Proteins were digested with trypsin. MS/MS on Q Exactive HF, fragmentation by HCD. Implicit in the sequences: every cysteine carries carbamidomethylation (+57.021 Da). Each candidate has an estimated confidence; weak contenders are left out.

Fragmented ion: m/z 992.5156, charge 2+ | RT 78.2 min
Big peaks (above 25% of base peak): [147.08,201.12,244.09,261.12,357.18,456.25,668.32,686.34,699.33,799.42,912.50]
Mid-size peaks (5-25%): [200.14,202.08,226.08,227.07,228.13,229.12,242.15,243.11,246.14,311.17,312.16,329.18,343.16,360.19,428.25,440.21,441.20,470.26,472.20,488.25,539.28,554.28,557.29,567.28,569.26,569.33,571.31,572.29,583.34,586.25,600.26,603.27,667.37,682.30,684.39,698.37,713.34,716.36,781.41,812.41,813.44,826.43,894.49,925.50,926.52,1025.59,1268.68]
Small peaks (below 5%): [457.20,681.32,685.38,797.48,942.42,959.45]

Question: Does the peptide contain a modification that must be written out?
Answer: No, none.

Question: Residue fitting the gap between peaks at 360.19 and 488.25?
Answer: The distance between the peaks is 128.06, which fits the residue mass of glutamine (Q), 128.06.

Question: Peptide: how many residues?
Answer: The peptide is 17 residues long.

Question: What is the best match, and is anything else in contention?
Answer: DIQVTEILIDQIDQVNQ (confidence 0.99)

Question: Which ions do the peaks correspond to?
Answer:
147.08 → y(1)
261.12 → y(2)
360.19 → y(3)
488.25 → y(4)
603.27 → y(5)
716.36 → y(6)
959.45 → y(8)
229.12 → b(2)
357.18 → b(3)
456.25 → b(4)
557.29 → b(5)
686.34 → b(6)
799.42 → b(7)
912.50 → b(8)
1025.59 → b(9)
1268.68 → b(11)
243.11 → y(2)-H2O
244.09 → y(2)-NH3
343.16 → y(3)-NH3
586.25 → y(5)-NH3
699.33 → y(6)-NH3
942.42 → y(8)-NH3
539.28 → b(5)-H2O
668.32 → b(6)-H2O
781.41 → b(7)-H2O
894.49 → b(8)-H2O
201.12 → a(2)
329.18 → a(3)
428.25 → a(4)
200.14 → int. QV-CO
228.13 → int. QV
242.15 → int. IQ
457.20 → int. DQVN
470.26 → int. LIDQ
472.20 → int. DQID

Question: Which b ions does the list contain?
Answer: b2, b3, b4, b5, b6, b7, b8, b9 and b11.

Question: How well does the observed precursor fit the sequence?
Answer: m/z (calc) = 992.5153; error = +0.3 ppm.

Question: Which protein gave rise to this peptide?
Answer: Nitrate import ATP-binding protein NrtC (nrtC, P73450), residues 654 to 670.